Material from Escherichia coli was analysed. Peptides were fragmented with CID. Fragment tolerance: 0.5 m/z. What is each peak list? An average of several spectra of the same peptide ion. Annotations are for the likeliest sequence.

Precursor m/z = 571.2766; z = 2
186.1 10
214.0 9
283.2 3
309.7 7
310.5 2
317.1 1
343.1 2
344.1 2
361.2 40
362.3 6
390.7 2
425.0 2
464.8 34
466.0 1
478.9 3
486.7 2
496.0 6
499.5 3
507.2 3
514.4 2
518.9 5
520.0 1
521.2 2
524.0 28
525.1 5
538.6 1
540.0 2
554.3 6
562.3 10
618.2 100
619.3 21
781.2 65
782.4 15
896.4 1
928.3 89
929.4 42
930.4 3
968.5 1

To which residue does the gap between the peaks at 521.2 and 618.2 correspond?
The separation is 97.0, consistent with proline (P) at residue mass 97.1.

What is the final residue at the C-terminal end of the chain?
That is arginine (R).

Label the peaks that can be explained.
a2 186.1, b2 214.0, y5++ 309.7, b3-H2O 343.1, b3 361.2, b3 isotope 362.3, y7++ 464.8, b4-NH3 507.2, y8++ 514.4, y4 521.2, b4 524.0, b4 isotope 525.1, p-H2O++ 562.3, y5 618.2, y5 isotope 619.3, y6 781.2, y7 928.3, y7 isotope 929.4

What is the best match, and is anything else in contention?
NVFYPQM(ox)AR
Certainty: firm
Competing matches: n/a

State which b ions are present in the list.
b2, b3 and b4.

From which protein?
Protein YeeZ (yeeZ, P0AD12), residues 221 to 229.

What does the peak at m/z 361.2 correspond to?
The ion b3 accounts for m/z 361.2: the first 3 residues (NVF), charge 1+.

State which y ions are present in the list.
y4, y5, y6, y7 and y8.